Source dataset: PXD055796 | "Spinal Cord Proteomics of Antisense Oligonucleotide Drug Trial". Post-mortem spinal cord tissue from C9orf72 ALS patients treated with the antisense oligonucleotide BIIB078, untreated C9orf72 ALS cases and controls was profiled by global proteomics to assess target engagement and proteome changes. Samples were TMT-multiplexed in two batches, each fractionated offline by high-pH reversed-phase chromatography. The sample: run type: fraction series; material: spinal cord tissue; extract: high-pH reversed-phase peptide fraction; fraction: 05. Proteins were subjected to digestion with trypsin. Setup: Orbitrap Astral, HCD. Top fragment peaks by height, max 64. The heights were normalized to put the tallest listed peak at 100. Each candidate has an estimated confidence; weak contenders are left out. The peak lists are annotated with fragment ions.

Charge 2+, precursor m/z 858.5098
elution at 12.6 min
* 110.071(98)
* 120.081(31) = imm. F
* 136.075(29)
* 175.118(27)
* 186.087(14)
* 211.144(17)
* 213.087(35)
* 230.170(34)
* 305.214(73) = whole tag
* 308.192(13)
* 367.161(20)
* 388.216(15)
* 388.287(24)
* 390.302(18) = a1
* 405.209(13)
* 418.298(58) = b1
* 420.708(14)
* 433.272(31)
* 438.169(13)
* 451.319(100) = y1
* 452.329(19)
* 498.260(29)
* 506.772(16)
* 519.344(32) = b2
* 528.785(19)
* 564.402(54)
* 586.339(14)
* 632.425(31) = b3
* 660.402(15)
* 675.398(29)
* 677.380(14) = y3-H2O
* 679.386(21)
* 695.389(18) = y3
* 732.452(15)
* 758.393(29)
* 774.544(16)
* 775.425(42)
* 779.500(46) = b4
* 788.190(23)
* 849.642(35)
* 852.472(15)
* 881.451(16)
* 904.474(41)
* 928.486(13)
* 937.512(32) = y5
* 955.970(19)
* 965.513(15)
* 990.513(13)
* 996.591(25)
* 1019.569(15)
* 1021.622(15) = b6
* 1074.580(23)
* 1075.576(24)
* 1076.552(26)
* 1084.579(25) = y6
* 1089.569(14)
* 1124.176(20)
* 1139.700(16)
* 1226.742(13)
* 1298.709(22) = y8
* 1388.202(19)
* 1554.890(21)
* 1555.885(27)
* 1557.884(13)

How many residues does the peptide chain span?
The peptide is 9 residues long.

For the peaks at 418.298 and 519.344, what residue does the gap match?
They sit 101.046 apart, and that matches threonine (T) (residue mass 101.048).

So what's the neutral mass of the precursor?
M = (m/z − 1.00728) × 2 = 1715.005 Da.

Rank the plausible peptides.
[TMTpro]-ITLFLEEDK[TMTpro]
Estimated confidence: very high, 99%

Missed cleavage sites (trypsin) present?
Zero missed sites.

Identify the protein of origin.
Anillin (ANLN, Q9NQW6), residues 522 to 530.

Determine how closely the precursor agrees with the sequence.
The expected m/z is 858.5074, making the error +2.8 ppm.